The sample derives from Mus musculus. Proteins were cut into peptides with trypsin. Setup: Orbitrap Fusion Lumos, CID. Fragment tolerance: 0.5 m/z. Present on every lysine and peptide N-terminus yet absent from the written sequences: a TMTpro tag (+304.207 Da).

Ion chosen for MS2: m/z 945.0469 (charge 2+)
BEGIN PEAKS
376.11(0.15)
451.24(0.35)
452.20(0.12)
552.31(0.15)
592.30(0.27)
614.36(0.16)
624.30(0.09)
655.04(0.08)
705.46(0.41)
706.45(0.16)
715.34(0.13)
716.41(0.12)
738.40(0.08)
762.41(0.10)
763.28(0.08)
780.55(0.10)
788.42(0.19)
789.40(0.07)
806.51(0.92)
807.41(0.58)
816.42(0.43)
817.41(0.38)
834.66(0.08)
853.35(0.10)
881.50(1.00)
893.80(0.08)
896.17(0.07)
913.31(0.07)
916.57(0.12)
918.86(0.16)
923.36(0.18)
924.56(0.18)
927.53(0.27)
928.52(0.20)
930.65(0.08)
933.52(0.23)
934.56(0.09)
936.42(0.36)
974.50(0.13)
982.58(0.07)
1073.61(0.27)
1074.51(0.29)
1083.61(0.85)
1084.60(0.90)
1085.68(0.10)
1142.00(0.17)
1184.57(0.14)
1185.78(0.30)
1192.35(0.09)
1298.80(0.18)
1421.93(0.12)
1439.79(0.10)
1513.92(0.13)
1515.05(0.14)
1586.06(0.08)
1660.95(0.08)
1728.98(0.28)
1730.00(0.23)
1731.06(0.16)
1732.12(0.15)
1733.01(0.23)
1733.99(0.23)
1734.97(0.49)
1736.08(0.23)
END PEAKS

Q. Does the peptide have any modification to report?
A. No reportable modification.

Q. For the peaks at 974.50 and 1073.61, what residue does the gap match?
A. They sit 99.11 apart, and that matches valine (V) (residue mass 99.07).

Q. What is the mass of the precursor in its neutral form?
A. The neutral mass is 1888.079 Da, from (m/z − 1.00728) × 2.

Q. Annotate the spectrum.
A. 451.24 (y_1), 614.36 (y_2), 715.34 (y_3), 816.42 (y_4), 1083.61 (y_7), 1184.57 (y_8), 1513.92 (y_11), 376.11 (b_1), 592.30 (b_3), 705.46 (b_4), 806.51 (b_5), 974.50 (b_7), 1073.61 (b_8), 788.42 (b_5-18), 936.42 (precursor-18(2+)), 452.20 (y_1 M+1), 706.45 (b_4 M+1), 807.41 (b_5 M+1), 1515.05 (y_11 M+1)

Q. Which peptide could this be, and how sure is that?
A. ASELTPAVTTYK
Match probability: 0.99
Not ruled out: nothing close

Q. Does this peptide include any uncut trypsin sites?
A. No.

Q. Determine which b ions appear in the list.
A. b1, b3, b4, b5, b7 and b8.

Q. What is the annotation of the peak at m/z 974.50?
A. For m/z 974.50, the assignment is b_7: the first 7 residues (ASELTPA), charge 1+.

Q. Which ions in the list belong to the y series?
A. y1, y2, y3, y4, y7, y8 and y11.